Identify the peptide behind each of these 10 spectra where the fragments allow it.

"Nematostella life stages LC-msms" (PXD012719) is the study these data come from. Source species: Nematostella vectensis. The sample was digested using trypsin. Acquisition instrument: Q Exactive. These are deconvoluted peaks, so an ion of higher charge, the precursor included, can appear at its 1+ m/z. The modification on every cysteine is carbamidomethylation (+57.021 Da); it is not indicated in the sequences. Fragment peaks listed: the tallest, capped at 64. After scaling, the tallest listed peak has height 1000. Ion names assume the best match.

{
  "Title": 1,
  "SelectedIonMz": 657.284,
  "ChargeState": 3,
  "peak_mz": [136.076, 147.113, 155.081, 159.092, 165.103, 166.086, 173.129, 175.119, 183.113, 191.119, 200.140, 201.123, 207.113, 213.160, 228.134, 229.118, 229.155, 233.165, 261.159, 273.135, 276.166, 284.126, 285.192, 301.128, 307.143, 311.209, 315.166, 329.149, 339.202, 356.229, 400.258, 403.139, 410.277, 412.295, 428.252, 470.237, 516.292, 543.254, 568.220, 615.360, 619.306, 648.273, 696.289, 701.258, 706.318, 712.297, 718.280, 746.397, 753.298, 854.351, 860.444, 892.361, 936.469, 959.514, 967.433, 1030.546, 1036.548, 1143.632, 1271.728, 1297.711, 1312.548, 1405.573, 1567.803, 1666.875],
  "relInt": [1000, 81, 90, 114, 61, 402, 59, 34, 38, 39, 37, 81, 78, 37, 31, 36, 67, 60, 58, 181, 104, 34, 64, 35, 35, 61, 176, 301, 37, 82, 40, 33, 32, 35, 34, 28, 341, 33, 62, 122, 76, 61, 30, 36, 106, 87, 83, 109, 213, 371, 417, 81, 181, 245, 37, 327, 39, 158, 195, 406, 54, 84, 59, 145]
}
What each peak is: 166.086 is y1; 329.149 is y2; 718.280 is b6; 648.273 is b11 2+; 712.297 is b12 2+; 701.258 is b6-NH3; 1405.573 is b12-H2O; 403.139 is int NCQ; 136.076 is immonium Y
First choice: DTNCQVYKNDGQFAYF
Probability: 85%
Precursor neutral mass: 1968.830 Da | Residues the ladder does not order: D1-V6, Y7-G11, F13-A14

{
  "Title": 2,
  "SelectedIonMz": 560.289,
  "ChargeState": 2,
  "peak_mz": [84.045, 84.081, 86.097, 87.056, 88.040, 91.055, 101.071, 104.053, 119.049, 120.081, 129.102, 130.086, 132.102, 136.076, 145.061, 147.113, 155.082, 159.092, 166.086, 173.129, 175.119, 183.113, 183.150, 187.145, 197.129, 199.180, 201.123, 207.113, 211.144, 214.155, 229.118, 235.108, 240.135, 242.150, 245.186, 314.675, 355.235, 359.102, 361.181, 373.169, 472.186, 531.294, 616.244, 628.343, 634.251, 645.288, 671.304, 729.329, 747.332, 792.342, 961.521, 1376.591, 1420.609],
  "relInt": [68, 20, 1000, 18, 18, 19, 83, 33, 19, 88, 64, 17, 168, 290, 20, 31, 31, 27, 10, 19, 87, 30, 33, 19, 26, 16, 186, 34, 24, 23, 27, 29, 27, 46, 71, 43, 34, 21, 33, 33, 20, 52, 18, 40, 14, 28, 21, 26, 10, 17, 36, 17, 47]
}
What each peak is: 132.102 is y1; 245.186 is y2; 145.061 is b2; 373.169 is b4; 634.251 is b6; 747.332 is b7; 355.235 is y3-H2O; 240.135 is b3-H2O; 616.244 is b6-H2O; 729.329 is b7-H2O; 173.129 is int SI-CO; 183.113 is int SI-H2O; 201.123 is int SI; 214.155 is int IQ-CO; 229.118 is int ID; 242.150 is int IQ; 84.045 is immonium Q-NH3; 86.097 is immonium L/I; 88.040 is immonium D; 101.071 is immonium Q
First choice: GSIDCTIQIL
Probability: 99%
Precursor neutral mass: 1118.563 Da | Residues the ladder does not order: G1-S2, I3-D4, C5-T6

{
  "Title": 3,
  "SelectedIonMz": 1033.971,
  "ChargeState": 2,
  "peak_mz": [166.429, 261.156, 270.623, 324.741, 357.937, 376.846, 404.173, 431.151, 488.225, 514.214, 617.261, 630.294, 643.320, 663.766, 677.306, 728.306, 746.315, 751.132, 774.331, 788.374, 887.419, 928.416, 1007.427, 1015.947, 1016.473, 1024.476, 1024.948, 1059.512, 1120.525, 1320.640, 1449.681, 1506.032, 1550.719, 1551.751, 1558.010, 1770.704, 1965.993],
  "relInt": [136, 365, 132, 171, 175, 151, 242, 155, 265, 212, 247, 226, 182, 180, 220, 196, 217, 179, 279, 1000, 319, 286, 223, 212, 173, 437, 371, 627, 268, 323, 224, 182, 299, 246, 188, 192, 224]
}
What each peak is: 261.156 is y2; 677.306 is y6; 1007.427 is y9; 1120.525 is y10; 1320.640 is y12; 1449.681 is y13; 1550.719 is y14; 617.261 is b6; 746.315 is b7; 1059.512 is b10; 774.331 is y7-H2O; 728.306 is b7-H2O; 928.416 is b9-H2O; 1024.476 is parent-H2O 2+; 1024.948 is parent-NH3 2+
First choice: FGSSHTESIITNDDETANK picked at isotope +1
Probability: 90%
Precursor neutral mass: 2065.927 Da (M+1 peak) | Residues the ladder does not order: F1-H5, S8-I9, T11-D13, D14-A17, N18-K19

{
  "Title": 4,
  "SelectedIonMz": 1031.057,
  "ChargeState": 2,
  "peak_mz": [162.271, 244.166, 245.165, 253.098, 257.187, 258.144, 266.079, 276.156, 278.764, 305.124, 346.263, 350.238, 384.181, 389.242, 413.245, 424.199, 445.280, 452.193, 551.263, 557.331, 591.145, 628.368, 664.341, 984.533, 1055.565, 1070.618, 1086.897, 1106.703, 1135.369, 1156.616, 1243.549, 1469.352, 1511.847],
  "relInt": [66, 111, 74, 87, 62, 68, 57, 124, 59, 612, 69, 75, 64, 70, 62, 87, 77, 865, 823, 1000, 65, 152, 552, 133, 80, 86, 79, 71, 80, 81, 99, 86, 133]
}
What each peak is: 276.156 is y2; 389.242 is y3; 557.331 is y5; 628.368 is y6; 984.533 is y9; 1055.565 is y10; 1156.616 is y11; 305.124 is b3; 452.193 is b4; 551.263 is b5; 664.341 is b6; 258.144 is y2-H2O; 424.199 is a4
First choice: [+43.0058]-GFGFVLLQTADQIAPAIEK
Probability: 90%
Precursor neutral mass: 2060.099 Da | Residues the ladder does not order: G1-G3, L7-Q8, D11-I13, P15-A16, E18-K19

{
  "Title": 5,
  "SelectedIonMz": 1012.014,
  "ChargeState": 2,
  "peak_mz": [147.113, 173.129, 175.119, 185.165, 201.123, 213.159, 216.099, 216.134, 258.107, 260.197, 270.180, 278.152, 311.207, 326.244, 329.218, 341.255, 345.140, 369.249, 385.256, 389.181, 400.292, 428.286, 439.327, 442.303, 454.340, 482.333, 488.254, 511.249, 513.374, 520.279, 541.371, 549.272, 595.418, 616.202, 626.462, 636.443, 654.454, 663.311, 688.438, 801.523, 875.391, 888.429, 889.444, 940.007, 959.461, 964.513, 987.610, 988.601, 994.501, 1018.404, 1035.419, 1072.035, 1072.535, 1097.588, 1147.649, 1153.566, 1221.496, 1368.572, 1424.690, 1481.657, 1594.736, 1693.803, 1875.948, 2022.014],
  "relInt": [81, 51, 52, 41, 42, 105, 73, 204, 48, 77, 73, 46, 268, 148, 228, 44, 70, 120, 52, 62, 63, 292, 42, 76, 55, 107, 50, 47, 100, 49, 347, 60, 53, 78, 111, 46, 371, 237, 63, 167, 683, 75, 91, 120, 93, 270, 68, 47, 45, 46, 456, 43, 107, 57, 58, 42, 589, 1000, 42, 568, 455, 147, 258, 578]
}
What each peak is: 147.113 is y1; 260.197 is y2; 549.272 is y4; 663.311 is y5; 875.391 is y7; 1035.419 is y8; 1221.496 is y9; 1368.572 is y10; 1481.657 is y11; 1594.736 is y12; 1693.803 is y13; 216.134 is b2; 329.218 is b3; 428.286 is b4; 541.371 is b5; 654.454 is b6; 801.523 is b7; 987.610 is b8; 1018.404 is y8-NH3; 311.207 is b3-H2O; 636.443 is b6-H2O; 400.292 is a4; 513.374 is a5; 626.462 is a6; 2022.014 is parent; 185.165 is int LV-CO; 213.159 is int LV; 326.244 is int LVL; 341.255 is int KLV; 439.327 is int LVLI; 454.340 is int KLVL; 616.202 is int PDNCE
First choice: SKLVLIFWCPDNCEIK picked at isotope +1
Probability: 99%
Precursor neutral mass: 2022.013 Da (M+1 peak) | Residues the ladder does not order: S1-K2, P10-D11, C13-E14

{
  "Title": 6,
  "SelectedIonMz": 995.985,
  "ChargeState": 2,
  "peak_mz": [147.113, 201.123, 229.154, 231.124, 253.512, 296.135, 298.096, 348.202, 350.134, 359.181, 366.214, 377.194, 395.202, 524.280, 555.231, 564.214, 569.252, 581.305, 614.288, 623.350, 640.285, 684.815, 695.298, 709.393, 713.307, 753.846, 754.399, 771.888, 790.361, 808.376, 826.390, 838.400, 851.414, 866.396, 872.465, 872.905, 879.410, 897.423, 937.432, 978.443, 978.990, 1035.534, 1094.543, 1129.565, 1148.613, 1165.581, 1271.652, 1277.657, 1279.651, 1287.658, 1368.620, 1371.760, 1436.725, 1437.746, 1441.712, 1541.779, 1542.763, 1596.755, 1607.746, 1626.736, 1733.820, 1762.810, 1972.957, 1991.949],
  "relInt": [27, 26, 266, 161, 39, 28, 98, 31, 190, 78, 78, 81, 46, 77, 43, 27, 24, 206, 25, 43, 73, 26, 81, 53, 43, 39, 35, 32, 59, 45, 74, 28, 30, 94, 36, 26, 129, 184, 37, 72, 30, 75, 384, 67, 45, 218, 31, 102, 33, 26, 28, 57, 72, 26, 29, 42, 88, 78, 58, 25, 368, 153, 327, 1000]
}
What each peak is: 147.113 is y1; 581.305 is y5; 709.393 is y6; 872.465 is y7; 1035.534 is y8; 1148.613 is y9; 1277.657 is y10; 1541.779 is y12; 350.134 is b3; 713.307 is b6; 201.123 is y2-NH3; 695.298 is b6-H2O; 937.432 is b8-H2O
First choice: SDFVTYELYYKPEHAK picked at isotope +1
Probability: 99%
Precursor neutral mass: 1989.955 Da (M+1 peak) | Residues the ladder does not order: S1-F3, T5-Y6, P12-A15

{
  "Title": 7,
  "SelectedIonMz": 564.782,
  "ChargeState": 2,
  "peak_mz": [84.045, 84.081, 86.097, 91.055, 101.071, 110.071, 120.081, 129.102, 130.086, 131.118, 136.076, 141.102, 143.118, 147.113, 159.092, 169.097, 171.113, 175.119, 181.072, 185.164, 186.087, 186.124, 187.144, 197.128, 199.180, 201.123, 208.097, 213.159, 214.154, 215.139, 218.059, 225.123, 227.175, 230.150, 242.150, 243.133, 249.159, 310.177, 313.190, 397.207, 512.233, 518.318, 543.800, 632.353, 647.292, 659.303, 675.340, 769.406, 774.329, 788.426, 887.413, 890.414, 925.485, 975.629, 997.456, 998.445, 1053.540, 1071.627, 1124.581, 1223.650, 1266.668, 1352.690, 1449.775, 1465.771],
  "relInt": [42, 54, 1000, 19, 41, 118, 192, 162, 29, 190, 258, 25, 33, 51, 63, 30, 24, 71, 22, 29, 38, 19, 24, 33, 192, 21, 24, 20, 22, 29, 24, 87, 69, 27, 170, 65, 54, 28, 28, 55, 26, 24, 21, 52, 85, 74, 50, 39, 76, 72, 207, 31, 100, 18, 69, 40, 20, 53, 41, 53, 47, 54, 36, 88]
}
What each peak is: 147.113 is y1; 310.177 is y2; 397.207 is y3; 512.233 is y4; 659.303 is y5; 774.329 is y6; 887.413 is y7; 242.150 is b2; 129.102 is y1-H2O; 130.086 is y1-NH3; 997.456 is y8-H2O; 998.445 is y8-NH3; 225.123 is b2-NH3; 214.154 is a2; 84.045 is immonium Q-NH3; 84.081 is immonium K-NH3; 86.097 is immonium L/I; 101.071 is immonium Q; 120.081 is immonium F; 136.076 is immonium Y
First choice: LQLDFDSYK
Probability: 99%
Precursor neutral mass: 1127.549 Da | Residues the ladder does not order: L1-Q2

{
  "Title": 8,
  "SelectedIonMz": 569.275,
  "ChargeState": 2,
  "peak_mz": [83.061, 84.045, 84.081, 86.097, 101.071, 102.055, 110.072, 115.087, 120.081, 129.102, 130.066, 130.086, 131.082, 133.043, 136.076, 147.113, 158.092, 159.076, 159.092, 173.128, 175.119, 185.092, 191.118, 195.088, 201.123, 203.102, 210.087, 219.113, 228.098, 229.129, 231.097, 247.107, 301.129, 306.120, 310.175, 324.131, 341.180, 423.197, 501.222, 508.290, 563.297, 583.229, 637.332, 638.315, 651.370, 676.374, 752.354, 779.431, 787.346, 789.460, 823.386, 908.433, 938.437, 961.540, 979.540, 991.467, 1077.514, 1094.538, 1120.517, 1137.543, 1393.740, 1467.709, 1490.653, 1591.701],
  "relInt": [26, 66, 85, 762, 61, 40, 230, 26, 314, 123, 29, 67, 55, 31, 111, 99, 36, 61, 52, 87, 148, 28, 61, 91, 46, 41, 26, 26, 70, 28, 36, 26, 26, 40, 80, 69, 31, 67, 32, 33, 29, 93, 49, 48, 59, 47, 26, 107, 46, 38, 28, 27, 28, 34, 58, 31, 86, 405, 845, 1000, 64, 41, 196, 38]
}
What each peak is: 175.119 is y1; 508.290 is y4; 637.332 is y5; 752.354 is y6; 938.437 is y7; 501.222 is b3; 158.092 is y1-NH3; 229.129 is y2-NH3; 1137.543 is parent; 84.045 is immonium E-H2O; 102.055 is immonium E; 136.076 is immonium Y; 159.092 is immonium W
First choice: [+43.0058]-RWDEYVAR
Probability: 35%
Precursor neutral mass: 1136.535 Da

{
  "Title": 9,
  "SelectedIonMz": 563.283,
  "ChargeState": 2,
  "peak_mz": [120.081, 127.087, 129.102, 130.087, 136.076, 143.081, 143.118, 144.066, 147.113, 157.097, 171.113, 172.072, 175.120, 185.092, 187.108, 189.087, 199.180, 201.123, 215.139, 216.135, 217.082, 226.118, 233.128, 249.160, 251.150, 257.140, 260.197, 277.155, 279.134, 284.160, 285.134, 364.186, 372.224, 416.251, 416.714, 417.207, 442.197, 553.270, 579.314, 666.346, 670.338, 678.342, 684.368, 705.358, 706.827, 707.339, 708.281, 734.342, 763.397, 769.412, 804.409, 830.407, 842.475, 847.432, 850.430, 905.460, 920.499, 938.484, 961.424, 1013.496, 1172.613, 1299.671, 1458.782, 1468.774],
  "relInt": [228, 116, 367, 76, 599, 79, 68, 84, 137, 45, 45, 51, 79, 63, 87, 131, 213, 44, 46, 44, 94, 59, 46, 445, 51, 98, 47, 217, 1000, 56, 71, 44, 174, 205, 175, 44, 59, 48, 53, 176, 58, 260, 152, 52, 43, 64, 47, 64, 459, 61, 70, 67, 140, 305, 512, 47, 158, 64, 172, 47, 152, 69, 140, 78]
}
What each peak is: 279.134 is y2; 442.197 is y3; 143.081 is b2; 684.368 is b7; 847.432 is b8; 553.270 is b6-H2O; 830.407 is b8-NH3; 136.076 is immonium Y
First choice: AAGNKEIYPY
Probability: 40%
Precursor neutral mass: 1124.551 Da

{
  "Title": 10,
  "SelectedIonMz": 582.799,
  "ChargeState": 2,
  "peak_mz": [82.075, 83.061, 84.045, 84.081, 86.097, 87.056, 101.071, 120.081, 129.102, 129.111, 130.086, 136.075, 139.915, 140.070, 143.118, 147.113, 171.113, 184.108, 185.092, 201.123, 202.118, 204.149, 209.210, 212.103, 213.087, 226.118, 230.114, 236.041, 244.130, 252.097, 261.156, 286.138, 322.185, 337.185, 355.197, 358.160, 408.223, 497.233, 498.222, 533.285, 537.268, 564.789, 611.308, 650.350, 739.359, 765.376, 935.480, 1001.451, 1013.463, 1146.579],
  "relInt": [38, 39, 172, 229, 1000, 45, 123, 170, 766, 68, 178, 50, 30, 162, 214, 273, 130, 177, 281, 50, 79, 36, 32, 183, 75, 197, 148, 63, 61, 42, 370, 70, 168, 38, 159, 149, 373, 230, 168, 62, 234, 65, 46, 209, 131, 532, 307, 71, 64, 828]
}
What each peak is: 147.113 is y1; 261.156 is y2; 408.223 is y3; 537.268 is y4; 650.350 is y5; 765.376 is y6; 935.480 is y8; 230.114 is b2; 129.102 is y1-H2O; 130.086 is y1-NH3; 244.130 is y2-NH3; 212.103 is b2-H2O; 213.087 is b2-NH3; 497.233 is b5-H2O; 498.222 is b5-NH3; 611.308 is b6-NH3; 739.359 is b7-H2O; 1001.451 is b9-NH3; 101.071 is a1; 202.118 is a2; 143.118 is int GL-CO; 171.113 is int GL; 286.138 is int GLD; 358.160 is int DLE; 84.045 is immonium E-H2O; 84.081 is immonium K-NH3; 86.097 is immonium L/I; 87.056 is immonium N; 120.081 is immonium F
First choice: QTGLDLEFNK
Probability: 99%
Precursor neutral mass: 1163.583 Da | Residues the ladder does not order: Q1-T2, G3-L4